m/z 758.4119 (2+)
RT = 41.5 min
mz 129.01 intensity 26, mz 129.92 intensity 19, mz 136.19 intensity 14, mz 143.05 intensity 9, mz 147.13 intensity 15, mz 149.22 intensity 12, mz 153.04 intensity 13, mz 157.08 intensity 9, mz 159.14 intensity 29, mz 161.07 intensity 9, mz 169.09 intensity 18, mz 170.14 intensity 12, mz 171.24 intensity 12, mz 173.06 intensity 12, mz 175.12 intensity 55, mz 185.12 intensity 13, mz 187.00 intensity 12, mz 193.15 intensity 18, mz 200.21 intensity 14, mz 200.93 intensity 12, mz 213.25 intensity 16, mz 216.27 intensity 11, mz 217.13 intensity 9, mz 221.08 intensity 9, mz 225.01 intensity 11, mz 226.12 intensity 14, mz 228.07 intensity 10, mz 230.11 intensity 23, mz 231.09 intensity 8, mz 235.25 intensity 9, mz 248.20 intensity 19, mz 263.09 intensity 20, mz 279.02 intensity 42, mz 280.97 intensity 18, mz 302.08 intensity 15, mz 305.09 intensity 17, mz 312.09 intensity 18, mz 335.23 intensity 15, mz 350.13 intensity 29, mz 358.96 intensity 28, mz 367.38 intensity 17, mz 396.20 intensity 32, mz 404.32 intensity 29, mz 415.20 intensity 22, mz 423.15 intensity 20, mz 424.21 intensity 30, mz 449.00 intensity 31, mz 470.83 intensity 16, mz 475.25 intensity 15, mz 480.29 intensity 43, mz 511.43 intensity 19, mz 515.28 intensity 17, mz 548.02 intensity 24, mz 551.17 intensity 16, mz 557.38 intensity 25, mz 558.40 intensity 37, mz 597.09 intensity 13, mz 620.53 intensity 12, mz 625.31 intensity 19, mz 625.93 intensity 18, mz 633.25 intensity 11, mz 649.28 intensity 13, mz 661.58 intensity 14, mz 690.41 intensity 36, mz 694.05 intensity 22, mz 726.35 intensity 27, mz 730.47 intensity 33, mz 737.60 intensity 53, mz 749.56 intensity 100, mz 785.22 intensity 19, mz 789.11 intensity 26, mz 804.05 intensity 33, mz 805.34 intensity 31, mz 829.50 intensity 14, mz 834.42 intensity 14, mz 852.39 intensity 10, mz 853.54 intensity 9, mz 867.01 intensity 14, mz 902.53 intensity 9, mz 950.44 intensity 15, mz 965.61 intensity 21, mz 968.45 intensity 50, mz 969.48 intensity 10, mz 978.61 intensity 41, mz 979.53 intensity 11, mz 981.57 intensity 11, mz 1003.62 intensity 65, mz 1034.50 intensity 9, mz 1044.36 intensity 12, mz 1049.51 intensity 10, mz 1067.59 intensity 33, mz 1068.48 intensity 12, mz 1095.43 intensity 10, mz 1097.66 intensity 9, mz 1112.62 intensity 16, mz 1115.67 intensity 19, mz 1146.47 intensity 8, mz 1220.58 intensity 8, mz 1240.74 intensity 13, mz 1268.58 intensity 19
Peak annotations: 129.01 [y1-H2O] | 147.13 [y1] | 230.11 [y2-H2O] | 248.20 [y2] | 302.08 [a3] | 305.09 [y3] | 312.09 [b3-H2O] | 404.32 [y4] | 551.17 [y5] | 558.40 [y11++] | 694.05 [y14++] | 749.56 [prec-H2O++] | 834.42 [b9-H2O] | 852.39 [b9] | 965.61 [b10] | 978.61 [y10] | 979.53 [y10 13C] | 1112.62 [b11] | 1115.67 [y11] | 1268.58 [b13]
Leading candidate: ETVAHGGTVLFVGTK (99%)
Modified residues: none
Monoisotopic mass: 1514.8093 Da
Precursor mass error: -0.0 ppm
Source protein: Small ribosomal subunit protein uS2 (rpsB, A0QVB8)
Residues whose order the peaks leave open: T2-A4, G6-V9

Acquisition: Taxonomy: Mycolicibacterium smegmatis. Recorded for this sample: material: whole cells; medium: Middlebrook 7H9; time: mid-exponential phase (OD600 0.8); genotype: nagA deletion mutant. Digestion enzyme: trypsin. The experiment used Orbitrap Fusion as its mass spectrometer. The fragment scans are low resolution (about ±0.5 m/z).